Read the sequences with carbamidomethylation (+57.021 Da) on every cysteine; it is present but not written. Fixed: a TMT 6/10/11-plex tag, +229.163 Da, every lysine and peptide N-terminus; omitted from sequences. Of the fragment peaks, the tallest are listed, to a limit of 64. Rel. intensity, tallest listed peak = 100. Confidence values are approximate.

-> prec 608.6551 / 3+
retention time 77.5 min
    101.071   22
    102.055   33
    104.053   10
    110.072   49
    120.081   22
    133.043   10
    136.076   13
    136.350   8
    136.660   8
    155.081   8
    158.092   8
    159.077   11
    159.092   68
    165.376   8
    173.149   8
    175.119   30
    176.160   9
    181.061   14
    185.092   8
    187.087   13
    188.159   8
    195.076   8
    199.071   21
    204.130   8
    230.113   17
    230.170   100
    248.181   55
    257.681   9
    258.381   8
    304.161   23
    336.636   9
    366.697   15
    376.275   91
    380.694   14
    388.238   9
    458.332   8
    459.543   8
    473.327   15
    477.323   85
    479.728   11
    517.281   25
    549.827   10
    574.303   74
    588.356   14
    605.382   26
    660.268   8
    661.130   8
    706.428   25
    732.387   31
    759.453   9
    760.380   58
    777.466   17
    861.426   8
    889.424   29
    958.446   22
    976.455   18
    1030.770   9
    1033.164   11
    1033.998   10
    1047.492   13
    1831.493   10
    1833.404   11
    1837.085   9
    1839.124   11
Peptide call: GTEGWESAATQTK
Confidence: 0.99
Calculated mass: 1822.9467 Da | Intensity explained: 60% | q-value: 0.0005 | From protein: Trinucleotide repeat-containing gene 6B protein (Tnrc6b, Q8BKI2) | Precursor neutral mass: 1822.943 Da | Order not shown by the fragments: G1-T2
Annotated peaks: 101.071 Imm-Q, 102.055 Imm-E, 159.077 SA internal, 159.092 Imm-W, 230.113 TQ internal, 230.170 tag ion, 376.275 y1, 388.238 b2, 477.323 y2, 517.281 b3, 574.303 b4, 588.356 y3-NH3, 605.382 y3, 706.428 y4, 732.387 a5, 759.453 y5-H2O, 760.380 b5, 777.466 y5, 861.426 a6, 889.424 b6, 958.446 b7-H2O, 976.455 b7, 1047.492 b8

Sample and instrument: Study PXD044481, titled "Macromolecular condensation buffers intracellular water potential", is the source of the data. This sample is of Mus musculus origin. Conditions of this sample: material: primary lung fibroblasts; tmt channels: control, hypoosmotic, hyperosmotic, low temperature, high temperature (duplicates) mixed in one run. Protein digestion was performed with trypsin. The instrument in this experiment was Q Exactive; ions were fragmented by HCD.